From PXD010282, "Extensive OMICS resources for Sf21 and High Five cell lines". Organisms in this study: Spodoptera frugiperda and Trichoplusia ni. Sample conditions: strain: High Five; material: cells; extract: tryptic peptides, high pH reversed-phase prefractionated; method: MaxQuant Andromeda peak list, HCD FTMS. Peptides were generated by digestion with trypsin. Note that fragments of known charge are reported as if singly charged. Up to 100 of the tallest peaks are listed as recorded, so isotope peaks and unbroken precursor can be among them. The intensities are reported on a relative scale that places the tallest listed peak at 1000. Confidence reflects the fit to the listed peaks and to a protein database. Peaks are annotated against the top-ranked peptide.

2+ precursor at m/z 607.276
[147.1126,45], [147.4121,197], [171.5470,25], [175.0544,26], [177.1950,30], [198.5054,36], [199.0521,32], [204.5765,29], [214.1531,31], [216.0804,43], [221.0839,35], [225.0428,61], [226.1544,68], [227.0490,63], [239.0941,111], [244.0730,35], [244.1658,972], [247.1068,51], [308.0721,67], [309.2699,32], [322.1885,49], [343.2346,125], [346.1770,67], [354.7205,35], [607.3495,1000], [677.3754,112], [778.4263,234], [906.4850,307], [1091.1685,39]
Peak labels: b2 308.0721, y2 322.1885, y6 677.3754, y7 778.4263, y8 906.4850
Best match: C[Carbamidomethyl]M[Oxidation]QTNAAVFR (confidence 0.90)
Monoisotopic mass: 1212.5380 Da; Share of listed intensity explained: 19%; Bond coverage: 4 of 9; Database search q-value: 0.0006; Organism: Trichoplusia ni; Precursor neutral mass: 1212.537 Da; Stretches of unproven order: C1-M2, N5-V8, F9-R10